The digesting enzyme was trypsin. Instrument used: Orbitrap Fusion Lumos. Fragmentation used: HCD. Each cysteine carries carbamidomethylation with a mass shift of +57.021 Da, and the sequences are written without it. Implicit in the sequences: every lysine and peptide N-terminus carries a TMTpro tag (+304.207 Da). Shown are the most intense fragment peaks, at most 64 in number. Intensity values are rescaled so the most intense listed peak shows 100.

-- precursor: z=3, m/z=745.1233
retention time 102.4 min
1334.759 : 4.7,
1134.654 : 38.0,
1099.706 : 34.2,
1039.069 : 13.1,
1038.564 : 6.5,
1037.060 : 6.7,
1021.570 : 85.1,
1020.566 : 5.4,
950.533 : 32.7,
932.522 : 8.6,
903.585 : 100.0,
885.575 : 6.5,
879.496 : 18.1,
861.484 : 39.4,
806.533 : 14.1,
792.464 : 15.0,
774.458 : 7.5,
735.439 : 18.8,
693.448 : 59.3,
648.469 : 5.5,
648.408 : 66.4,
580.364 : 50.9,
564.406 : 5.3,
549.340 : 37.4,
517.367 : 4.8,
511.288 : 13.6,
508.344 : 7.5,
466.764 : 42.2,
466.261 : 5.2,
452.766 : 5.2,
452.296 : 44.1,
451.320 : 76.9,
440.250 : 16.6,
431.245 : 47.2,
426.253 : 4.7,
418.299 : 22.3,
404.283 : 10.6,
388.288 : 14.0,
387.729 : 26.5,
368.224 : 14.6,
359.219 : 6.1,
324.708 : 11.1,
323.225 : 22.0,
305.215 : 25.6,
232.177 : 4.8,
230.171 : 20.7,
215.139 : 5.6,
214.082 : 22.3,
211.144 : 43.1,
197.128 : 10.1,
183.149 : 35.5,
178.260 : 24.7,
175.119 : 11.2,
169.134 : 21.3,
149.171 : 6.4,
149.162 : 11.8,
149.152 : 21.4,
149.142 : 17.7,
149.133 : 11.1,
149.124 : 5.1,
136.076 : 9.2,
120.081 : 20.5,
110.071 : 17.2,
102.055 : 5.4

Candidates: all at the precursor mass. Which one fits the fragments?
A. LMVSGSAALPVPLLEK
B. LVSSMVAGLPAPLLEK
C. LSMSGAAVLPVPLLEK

The answer is A. Counting the matched b and y ions gives 16 for A, 8 for B and 10 for C.

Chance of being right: 0.99
Peak identities: 451.320 y1, 580.364 y2, 693.448 y3, 806.533 y4, 903.585 y5, 452.296 y5++, 1099.706 y7, 418.299 b1, 549.340 b2, 648.408 b3, 735.439 b4, 792.464 b5, 879.496 b6, 950.533 b7, 1021.570 b8, 1134.654 b9, 885.575 y5-H2O, 774.458 b5-H2O, 861.484 b6-H2O, 932.522 b7-H2O, 169.134 int. PV-CO, 183.149 int. LP-CO, 197.128 int. PV, 211.144 int. LP, 102.055 E immonium, 305.215 intact tag